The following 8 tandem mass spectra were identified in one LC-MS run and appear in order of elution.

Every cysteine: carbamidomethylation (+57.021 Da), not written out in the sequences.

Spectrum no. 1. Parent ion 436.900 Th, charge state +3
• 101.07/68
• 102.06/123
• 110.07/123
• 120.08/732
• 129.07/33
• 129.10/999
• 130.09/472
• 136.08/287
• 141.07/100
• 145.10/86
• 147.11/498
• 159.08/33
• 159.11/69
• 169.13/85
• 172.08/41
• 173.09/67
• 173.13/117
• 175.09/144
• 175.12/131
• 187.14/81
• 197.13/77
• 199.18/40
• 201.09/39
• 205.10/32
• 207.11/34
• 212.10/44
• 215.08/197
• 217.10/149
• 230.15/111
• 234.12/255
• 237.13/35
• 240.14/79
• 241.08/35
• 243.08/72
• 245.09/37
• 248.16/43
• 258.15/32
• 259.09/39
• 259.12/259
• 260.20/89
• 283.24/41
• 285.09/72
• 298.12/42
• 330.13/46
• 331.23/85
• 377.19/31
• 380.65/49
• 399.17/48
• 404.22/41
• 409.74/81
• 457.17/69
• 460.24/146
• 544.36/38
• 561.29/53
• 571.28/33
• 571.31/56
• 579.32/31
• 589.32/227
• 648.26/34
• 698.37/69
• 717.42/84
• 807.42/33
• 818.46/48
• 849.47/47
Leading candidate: NFGTATKEEAIK
How sure: almost certain
Competing matches: none
Calculated monoisotopic mass: 1307.6721 Da
Share of listed intensity explained: 51%
Residues whose order the peaks leave open: N1-A5
Fragment ions:
- imm E, 102.06
- imm F, 120.08
- y1-H2O, 129.10
- y1-NH3, 130.09
- y1, 147.11
- a2, 234.12
- b2-NH3, 245.09
- y2, 260.20
- int. EEA, 330.13
- y3, 331.23
- y7++, 409.74
- y5-H2O, 571.31
- y5, 589.32
- y6, 717.42
- y7, 818.46

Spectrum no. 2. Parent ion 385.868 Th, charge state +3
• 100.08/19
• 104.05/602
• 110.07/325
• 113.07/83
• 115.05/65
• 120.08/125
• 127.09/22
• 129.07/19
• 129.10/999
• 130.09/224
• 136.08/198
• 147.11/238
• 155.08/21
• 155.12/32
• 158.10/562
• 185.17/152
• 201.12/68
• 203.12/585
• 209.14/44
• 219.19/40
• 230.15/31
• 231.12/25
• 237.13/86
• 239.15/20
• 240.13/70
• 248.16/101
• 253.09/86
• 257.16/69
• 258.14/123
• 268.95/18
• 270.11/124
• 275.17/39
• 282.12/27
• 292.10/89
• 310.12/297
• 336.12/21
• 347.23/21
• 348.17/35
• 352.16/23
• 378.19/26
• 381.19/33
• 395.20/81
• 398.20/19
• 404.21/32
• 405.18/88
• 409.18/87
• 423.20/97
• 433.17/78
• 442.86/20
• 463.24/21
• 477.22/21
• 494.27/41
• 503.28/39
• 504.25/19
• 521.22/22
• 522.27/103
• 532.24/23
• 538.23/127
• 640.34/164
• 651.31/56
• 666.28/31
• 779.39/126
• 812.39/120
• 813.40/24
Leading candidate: MVLGDHVEQK
How sure: almost certain
Competing matches: none
Calculated monoisotopic mass: 1154.5754 Da
Share of listed intensity explained: 57%
Residues whose order the peaks leave open: M1-V2
Fragment ions:
- imm M, 104.05
- imm H, 110.07
- y1-H2O, 129.10
- y1-NH3, 130.09
- y1, 147.11
- a2, 203.12
- b2, 231.12
- y2-H2O, 257.16
- y2-NH3, 258.14
- y2, 275.17
- int. GDH, 310.12
- int. DHV, 352.16
- y6++, 378.19
- y3, 404.21
- int. GDHV, 409.18
- int. LGDH, 423.20
- y8++, 463.24
- y4, 503.28
- y5, 640.34
- y7, 812.39

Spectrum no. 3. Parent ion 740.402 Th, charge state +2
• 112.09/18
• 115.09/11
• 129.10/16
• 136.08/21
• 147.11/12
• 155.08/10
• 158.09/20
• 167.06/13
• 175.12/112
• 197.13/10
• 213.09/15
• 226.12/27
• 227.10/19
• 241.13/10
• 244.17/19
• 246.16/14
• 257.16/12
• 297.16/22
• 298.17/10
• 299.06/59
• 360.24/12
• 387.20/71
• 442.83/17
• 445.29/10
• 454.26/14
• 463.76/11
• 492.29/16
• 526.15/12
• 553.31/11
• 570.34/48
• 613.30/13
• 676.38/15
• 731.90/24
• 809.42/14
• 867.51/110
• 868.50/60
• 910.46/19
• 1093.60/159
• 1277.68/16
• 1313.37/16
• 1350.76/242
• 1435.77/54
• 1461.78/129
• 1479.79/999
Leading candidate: ETRPEPVTPGAAVR
How sure: highly likely
Competing matches: none
Calculated monoisotopic mass: 1478.7841 Da
Share of listed intensity explained: 76%
Residues whose order the peaks leave open: T2-R3, P4-E5, P6-V7, P9-V13
Fragment ions:
- imm R-NH3, 112.09
- y1-NH3, 158.09
- y1, 175.12
- b2-H2O, 213.09
- int. PGA, 226.12
- y2-NH3, 257.16
- int. PGAA, 297.16
- int. PVT, 298.17
- b3, 387.20
- y6-NH3, 553.31
- y6, 570.34
- b5, 613.30
- prec-NH3++, 731.90
- b7, 809.42
- y9, 867.51
- b8, 910.46
- y11, 1093.60
- y13, 1350.76
- prec, 1479.79

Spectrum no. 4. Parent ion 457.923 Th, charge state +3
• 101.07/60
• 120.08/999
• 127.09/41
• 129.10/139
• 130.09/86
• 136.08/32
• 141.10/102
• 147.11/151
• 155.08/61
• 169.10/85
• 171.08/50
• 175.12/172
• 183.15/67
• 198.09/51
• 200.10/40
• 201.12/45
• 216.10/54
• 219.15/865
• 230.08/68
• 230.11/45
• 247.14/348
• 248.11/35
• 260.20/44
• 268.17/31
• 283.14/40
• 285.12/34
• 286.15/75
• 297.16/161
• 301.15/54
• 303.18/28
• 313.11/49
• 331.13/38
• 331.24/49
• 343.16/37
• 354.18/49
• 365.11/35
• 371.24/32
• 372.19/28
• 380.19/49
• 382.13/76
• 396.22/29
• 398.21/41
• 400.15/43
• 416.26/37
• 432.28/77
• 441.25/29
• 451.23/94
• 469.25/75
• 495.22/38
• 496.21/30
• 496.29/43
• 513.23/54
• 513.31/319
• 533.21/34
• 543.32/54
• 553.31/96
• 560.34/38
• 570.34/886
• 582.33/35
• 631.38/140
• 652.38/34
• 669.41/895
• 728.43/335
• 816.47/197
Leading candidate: IDNTSLPAQTAIK
How sure: highly likely
Competing matches: none
Calculated monoisotopic mass: 1370.7405 Da
Share of listed intensity explained: 15%
Residues whose order the peaks leave open: I1-N3, T4-L6
Fragment ions:
- imm Q, 101.07
- y1-H2O, 129.10
- y1-NH3, 130.09
- y1, 147.11
- a2, 201.12
- y2, 260.20
- y3, 331.24
- b3, 343.16
- y4, 432.28
- b5-H2O, 513.23
- y5, 560.34
- y6, 631.38
- y7, 728.43
Likely interfering peptide: VFVGPIQR (2+), giving y1 175.12, b2 247.14, y2 303.18, y3 416.26, y4 513.31, y5 570.34, y6 669.41, y7 816.47

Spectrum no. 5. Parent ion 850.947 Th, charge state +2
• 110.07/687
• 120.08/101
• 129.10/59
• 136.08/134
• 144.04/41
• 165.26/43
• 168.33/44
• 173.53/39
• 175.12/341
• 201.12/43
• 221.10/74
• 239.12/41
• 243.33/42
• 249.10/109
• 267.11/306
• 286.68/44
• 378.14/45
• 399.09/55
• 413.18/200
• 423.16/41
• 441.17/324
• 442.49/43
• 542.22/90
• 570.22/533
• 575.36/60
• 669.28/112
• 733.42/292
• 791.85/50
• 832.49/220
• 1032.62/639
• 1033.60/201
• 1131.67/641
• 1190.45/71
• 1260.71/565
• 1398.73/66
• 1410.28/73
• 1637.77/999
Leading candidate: SSEHEVSLVSATSIVR
How sure: highly likely
Competing matches: none
Calculated monoisotopic mass: 1699.8741 Da
Share of listed intensity explained: 69%
Residues whose order the peaks leave open: S1-H4, S7-L8, S10-V15
Fragment ions:
- imm H, 110.07
- y1, 175.12
- int. SL, 201.12
- int. EH-CO, 239.12
- int. EH-H2O, 249.10
- int. EH, 267.11
- a4, 413.18
- b4-H2O, 423.16
- b4, 441.17
- a5, 542.22
- b5, 570.22
- b6, 669.28
- y7, 733.42
- y8, 832.49
- y10, 1032.62
- y11, 1131.67
- y12, 1260.71

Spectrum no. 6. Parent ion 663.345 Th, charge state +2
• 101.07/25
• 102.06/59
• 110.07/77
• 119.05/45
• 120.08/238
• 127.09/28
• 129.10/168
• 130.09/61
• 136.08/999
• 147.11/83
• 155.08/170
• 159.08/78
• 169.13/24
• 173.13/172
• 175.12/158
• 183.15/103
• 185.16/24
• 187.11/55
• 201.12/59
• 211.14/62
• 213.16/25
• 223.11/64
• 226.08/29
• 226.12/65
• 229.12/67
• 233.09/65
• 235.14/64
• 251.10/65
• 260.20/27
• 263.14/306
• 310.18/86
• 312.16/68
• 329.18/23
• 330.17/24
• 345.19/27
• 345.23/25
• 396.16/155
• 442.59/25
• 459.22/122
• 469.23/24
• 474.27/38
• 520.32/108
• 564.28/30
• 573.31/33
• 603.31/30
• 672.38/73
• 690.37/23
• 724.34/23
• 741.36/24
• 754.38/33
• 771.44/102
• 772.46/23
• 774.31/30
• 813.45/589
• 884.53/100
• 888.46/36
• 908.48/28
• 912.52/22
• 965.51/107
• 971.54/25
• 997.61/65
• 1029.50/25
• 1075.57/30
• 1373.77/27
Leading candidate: YSYVPLEEAVR
How sure: almost certain
Competing matches: none
Calculated monoisotopic mass: 1324.6663 Da
Share of listed intensity explained: 50%
Residues whose order the peaks leave open: Y1-S2, P5-L6, A9-V10
Fragment ions:
- imm E, 102.06
- imm Y, 136.08
- y1, 175.12
- int. PL-CO, 183.15
- int. PL, 211.14
- a2, 223.11
- b2-H2O, 233.09
- int. YV-CO, 235.14
- b2, 251.10
- int. YV, 263.14
- y3, 345.23
- b3-H2O, 396.16
- int. PLEE, 469.23
- y4, 474.27
- y5, 603.31
- y7, 813.45
- y8, 912.52
- y9, 1075.57
Likely interfering peptide: TGAVLLVVGNQVR (2+), giving b2 159.08, b4 329.18, y6 672.38, y8 884.53, y9 997.61

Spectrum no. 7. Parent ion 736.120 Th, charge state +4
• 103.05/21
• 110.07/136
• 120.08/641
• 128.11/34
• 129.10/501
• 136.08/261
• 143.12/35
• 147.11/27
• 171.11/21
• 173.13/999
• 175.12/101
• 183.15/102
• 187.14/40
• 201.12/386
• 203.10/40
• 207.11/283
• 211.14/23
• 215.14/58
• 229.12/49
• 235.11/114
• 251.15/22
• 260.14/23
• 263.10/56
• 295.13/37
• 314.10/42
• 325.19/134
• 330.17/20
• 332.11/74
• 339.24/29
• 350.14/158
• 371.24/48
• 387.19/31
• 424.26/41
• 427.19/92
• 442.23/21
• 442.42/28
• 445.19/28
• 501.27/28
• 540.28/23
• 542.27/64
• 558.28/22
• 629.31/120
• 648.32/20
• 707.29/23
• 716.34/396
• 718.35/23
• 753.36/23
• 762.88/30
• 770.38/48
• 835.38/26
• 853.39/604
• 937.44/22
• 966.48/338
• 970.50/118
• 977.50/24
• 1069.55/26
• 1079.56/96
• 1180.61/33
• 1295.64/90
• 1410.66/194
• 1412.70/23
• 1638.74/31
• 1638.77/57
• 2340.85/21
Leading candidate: SLEGMKPINVSFDIDDTLLHSSGYFR
How sure: almost certain
Competing matches: none
Calculated monoisotopic mass: 2940.4328 Da
Share of listed intensity explained: 84%
Residues whose order the peaks leave open: S1-L2, M5-N9, V10-F12, D13-I14, G23-F25
Fragment ions:
- imm H, 110.07
- imm F, 120.08
- imm Y, 136.08
- a2, 173.13
- y1, 175.12
- int. PI-CO, 183.15
- int. TL-CO, 187.14
- b2, 201.12
- int. SF-CO, 207.11
- int. PI, 211.14
- int. TL, 215.14
- int. DI, 229.12
- int. SF, 235.11
- int. LH, 251.15
- int. MK, 260.14
- int. FD, 263.10
- int. DDT-H2O, 314.10
- int. PIN, 325.19
- b3, 330.17
- int. DDT, 332.11
- int. KPI, 339.24
- int. SFD, 350.14
- b4, 387.19
- y7++, 427.19
- int. IDDT, 445.19
- y9++, 540.28
- y4, 542.27
- y5, 629.31
- y11++, 648.32
- y6, 716.34
- y13-H2O++, 753.36
- y7-H2O, 835.38
- y7, 853.39
- y8, 966.48
- b9, 970.50
- y9, 1079.56
- y10, 1180.61
- y11, 1295.64
- y12, 1410.66
- y14, 1638.77

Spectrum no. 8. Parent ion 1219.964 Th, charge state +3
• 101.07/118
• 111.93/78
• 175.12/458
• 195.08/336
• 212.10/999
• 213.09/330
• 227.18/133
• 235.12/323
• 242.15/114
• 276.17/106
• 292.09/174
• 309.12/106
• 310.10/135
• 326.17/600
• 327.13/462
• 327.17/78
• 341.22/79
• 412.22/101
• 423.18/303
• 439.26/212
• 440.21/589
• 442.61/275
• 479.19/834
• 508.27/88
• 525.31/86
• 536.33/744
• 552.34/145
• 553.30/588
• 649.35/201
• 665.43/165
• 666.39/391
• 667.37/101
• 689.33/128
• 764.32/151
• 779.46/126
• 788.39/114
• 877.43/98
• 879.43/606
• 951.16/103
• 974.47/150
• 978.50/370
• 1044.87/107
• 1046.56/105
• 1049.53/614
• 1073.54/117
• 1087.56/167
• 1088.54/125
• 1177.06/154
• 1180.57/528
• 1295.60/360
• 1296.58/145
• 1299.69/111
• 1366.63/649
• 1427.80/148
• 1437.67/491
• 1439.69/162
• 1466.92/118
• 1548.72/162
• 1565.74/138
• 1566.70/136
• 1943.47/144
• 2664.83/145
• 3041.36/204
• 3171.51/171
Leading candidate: NPDILLLVGEPHEDPLVIQQAADMAVNNDFITR
How sure: almost certain
Competing matches: none
Calculated monoisotopic mass: 3656.8508 Da
Share of listed intensity explained: 73%
Residues whose order the peaks leave open: N1-P2, V8-Q19, D29-I31
Fragment ions:
- imm Q, 101.07
- y1, 175.12
- b2-NH3, 195.08
- b2, 212.10
- int. PD, 213.09
- int. IL, 227.18
- int. PH, 235.12
- int. IQ, 242.15
- y2, 276.17
- b3-H2O, 309.12
- b3-NH3, 310.10
- y5++, 326.17
- b3, 327.13
- int. VIQ, 341.22
- a4, 412.22
- b4-NH3, 423.18
- int. PDIL, 439.26
- b4, 440.21
- int. PHED, 479.19
- int. PDILL, 552.34
- b5, 553.30
- b6-NH3, 649.35
- int. PDILLL, 665.43
- b6, 666.39
- int. PHEDPL, 689.33
- b7, 779.46
- y7, 879.43
- y8, 978.50
- y9, 1049.53
- y10, 1180.57
- y11, 1295.60
- y12, 1366.63
- y13, 1437.67
- y14-NH3, 1548.72
- y14, 1565.74

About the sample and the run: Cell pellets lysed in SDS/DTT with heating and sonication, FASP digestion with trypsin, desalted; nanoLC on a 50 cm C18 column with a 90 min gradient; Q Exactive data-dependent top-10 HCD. Conditions of this sample: material: cell pellet. Protein digestion was performed with trypsin. Instrument: Q Exactive.